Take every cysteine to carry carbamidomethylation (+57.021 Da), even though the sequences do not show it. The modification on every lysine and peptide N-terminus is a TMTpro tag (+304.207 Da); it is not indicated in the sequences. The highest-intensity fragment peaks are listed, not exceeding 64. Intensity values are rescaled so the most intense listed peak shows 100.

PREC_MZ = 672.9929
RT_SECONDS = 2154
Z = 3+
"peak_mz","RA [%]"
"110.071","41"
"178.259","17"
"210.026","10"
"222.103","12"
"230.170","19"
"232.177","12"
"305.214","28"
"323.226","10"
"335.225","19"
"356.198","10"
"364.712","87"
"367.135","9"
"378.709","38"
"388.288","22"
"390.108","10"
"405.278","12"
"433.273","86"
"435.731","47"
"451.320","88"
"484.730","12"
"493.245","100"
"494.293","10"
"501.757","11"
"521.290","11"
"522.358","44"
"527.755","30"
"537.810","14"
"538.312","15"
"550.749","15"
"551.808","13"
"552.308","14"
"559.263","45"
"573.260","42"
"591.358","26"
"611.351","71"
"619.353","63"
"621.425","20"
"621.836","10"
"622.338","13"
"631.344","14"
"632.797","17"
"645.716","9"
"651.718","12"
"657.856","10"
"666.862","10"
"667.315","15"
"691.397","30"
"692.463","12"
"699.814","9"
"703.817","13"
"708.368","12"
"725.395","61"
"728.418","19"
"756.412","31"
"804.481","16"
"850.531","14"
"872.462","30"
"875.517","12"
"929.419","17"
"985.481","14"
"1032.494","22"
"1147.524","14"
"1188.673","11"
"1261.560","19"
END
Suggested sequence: QWHNDCFNCK
Conf.: secure
Also possible: nothing close
Intensity explained: 58%
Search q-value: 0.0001
Measured neutral mass: 2015.957 Da
Annotated peaks: imm(H) at 110.071, tag ion at 305.214, int HND at 367.135, b3 2+ at 378.709, int NDC at 390.108, a1 at 405.278, b1 at 433.273, b4 2+ at 435.731, y1 at 451.320, b5-NH3 2+ at 484.730, b5 2+ at 493.245, b6 2+ at 573.260, a2 at 591.358, y2 at 611.351, b2 at 619.353, parent-NH3 3+ at 667.315, y8 2+ at 699.814, b8 2+ at 703.817, y3-NH3 at 708.368, y3 at 725.395, a3 at 728.418, b3 at 756.412, y4 at 872.462, b5 at 985.481, y5 at 1032.494, y6 at 1147.524, y7 at 1261.560

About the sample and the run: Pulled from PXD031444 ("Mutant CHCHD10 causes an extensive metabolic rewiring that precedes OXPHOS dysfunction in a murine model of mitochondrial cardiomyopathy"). Taxonomy: Mus musculus. Sample details: material: heart. Digestion: trypsin. Acquired on Orbitrap Fusion Lumos with HCD.